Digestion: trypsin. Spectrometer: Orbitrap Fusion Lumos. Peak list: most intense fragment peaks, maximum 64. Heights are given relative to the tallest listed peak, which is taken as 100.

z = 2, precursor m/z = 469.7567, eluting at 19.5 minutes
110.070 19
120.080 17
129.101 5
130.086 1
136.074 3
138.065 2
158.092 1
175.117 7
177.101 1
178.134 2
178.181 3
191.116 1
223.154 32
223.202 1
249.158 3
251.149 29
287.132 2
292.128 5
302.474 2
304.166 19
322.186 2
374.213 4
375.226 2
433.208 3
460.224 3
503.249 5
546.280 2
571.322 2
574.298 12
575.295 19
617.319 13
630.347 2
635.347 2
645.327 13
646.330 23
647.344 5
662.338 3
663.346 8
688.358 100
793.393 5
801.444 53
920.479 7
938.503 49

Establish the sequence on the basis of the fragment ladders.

The precursor at m/z 469.7567 with charge 2+ has a neutral mass of 937.499 Da.

y-ion series, C-terminus onward, starting at 19.018 (water plus a proton):
y1 175.117: +156.099 = R
y3 433.208: +258.091 = a mass that would fit E + E
y4 546.280: +113.072 = L/I
y5 617.319: +71.039 = A
y6 688.358: +71.039 = A
y7 801.444: +113.086 = L/I
Last y ion to MH+: 137.06 = H

b ions read from the N-terminal end; the starting point is a proton (1.007):
b2 251.149: +250.142 = maybe H + L/I; order not shown
b3 322.186: +71.037 = A
b ion 635.347: +313.161 = unidentified residues
From the last b ion to the whole peptide (MH+, less water): 285.15 = maybe E + R, or V + W; order not shown

The complement of y 433.208 lies 129.04 from b 635.347: E
The complement of y 175.117 lies 129.05 from b 635.347: E

Assigned peptide HLAALEER, theoretical mass 937.498 Da. The masses do not tell L from I, so that choice is not read from the ladders.

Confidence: near certain
Ions assigned: 110.070 Imm-H; 158.092 y1-17; 175.117 y1; 223.154 a2; 251.149 b2; 287.132 y2-17; 322.186 b3; 433.208 y3; 546.280 y4; 617.319 y5; 635.347 b6; 688.358 y6; 801.444 y7; 938.503 prec